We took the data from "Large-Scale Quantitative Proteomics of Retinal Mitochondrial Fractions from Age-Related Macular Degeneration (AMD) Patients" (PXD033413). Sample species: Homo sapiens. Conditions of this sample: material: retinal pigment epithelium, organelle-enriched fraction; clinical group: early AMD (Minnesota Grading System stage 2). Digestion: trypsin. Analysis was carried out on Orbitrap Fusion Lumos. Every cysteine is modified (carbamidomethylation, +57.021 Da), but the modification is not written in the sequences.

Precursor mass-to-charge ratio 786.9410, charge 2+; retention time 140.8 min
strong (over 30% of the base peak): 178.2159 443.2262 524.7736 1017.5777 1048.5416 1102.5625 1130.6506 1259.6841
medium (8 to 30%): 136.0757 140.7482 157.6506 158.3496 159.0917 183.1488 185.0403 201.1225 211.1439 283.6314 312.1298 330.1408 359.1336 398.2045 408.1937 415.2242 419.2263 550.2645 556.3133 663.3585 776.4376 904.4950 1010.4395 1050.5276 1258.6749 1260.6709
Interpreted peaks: y4 at 419.2263, y5 +M at 550.2645, y6 +L at 663.3585, y7 +L at 776.4376, y8 +Q at 904.4950, y9 +L at 1017.5777, y10 +L at 1130.6506, b4 at 330.1408, b5 +I at 443.2262, b6 +L at 556.3133, b4-H2O at 312.1298
Rank 1: GGSQILLQLLMNASK, probability 0.99
Modified residues: none
Molecular formula: C68H121N19O21S
Monoisotopic mass: 1571.8705 Da
Precursor mass error: -1.9 ppm
Share of listed intensity explained: 31%
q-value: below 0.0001
Protein match: Cytosolic carboxypeptidase 1 (AGTPBP1, Q9UPW5)
Residues: 109-123
Neutral mass: 1571.867 Da